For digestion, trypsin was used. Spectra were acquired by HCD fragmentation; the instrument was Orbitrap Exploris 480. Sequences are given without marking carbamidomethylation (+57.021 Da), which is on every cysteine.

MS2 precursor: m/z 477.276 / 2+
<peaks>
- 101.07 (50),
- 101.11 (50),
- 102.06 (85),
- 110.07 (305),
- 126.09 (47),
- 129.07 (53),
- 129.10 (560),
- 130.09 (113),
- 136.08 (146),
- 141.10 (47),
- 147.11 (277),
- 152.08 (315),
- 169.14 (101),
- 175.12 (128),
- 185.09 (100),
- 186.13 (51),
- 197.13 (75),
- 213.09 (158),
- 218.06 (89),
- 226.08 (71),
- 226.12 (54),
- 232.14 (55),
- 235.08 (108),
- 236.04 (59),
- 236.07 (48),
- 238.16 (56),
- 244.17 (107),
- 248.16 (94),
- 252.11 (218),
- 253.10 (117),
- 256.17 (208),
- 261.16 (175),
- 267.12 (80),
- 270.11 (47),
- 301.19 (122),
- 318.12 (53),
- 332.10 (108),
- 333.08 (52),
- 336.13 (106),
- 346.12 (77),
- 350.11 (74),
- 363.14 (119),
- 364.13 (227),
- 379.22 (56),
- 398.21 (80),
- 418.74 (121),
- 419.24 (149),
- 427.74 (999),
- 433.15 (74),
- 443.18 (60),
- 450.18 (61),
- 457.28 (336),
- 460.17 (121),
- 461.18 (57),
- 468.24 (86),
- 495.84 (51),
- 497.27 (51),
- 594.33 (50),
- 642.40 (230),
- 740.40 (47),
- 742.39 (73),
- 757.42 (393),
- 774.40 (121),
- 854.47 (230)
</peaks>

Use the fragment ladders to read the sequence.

The precursor's neutral mass is 952.537 Da, given m/z 477.276 and charge 2+.

Stepping through the y ions from the C-terminus, beginning from water plus a proton (19.018):
y1 147.11: +128.09 = K
y2 261.16: +114.05 = N
y4 457.28: +196.12 = maybe P + V; order not shown
y6 642.40: +185.12 = maybe G + K; order not shown
y7 757.42: +115.02 = D
y8 854.47: +97.05 = P
Delta mass, final y ion to intact peptide (MH+): 99.07 = V

Start at 1.007 (a proton) and follow the b series from the N-terminus:
b2 197.13: +196.12 = maybe P + V; order not shown
b(n) 497.27: +300.14 = maybe H + Y, or N + W; order not shown
b(n) 594.33: +97.06 = P
Beyond the last b ion, up to the whole peptide (MH+, less water): 341.20 = an open gap

The complement of y 261.16 lies 99.06 from b 594.33: V

So far the sequence reads VPD(185.12 Da)PVNK, with masses in place of the unread parts.

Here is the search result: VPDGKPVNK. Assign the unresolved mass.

- GK: calculated 185.116, observed 185.12
The peptide's calculated mass is 952.534 Da.

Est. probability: 99%
Peaks accounted for: 147.11 -> y1, 261.16 -> y2, 457.28 -> y4, 642.40 -> y6, 757.42 -> y7, 379.22 -> y7(2+), 854.47 -> y8, 427.74 -> y8(2+), 197.13 -> b2, 497.27 -> b5, 594.33 -> b6, 129.10 -> y1-H2O, 130.09 -> y1-NH3, 740.40 -> y7-NH3, 418.74 -> y8-H2O(2+), 169.14 -> a2, 101.11 -> immonium K